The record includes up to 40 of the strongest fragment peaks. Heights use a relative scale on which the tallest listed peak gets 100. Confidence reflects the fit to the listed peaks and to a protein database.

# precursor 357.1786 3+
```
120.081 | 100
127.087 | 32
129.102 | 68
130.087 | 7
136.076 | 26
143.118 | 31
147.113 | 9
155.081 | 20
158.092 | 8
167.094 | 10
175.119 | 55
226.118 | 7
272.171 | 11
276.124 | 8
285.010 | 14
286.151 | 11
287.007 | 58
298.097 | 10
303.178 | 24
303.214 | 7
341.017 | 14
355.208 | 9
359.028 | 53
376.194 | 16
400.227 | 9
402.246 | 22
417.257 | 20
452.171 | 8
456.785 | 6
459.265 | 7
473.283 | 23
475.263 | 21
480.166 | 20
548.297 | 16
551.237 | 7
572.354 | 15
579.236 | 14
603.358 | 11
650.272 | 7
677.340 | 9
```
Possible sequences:
  EAC[Carbamidomethyl]HVAVQR (0.99)
PTMs: carbamidomethylation on C3
Monoisotopic mass: 1068.5135 Da
Intensity explained: 25%
Backbone bonds with an ion: 6 of 8
Peak assignments:
158.092 → y_1-NH3
175.119 → y_1
286.151 → y_2-NH3
303.178 → y_2
355.208 → y_6^2
402.246 → y_3
473.283 → y_4
480.166 → b_4-H2O
572.354 → y_5
579.236 → b_5-H2O
650.272 → b_6-H2O

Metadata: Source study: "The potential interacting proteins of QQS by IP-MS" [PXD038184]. The biological source of the sample is Arabidopsis thaliana. Experimental condition: material: anthers; time: flower stage 12-15; extract: immunoprecipitate. Proteins were cut into peptides with trypsin. These are HCD spectra acquired on LTQ.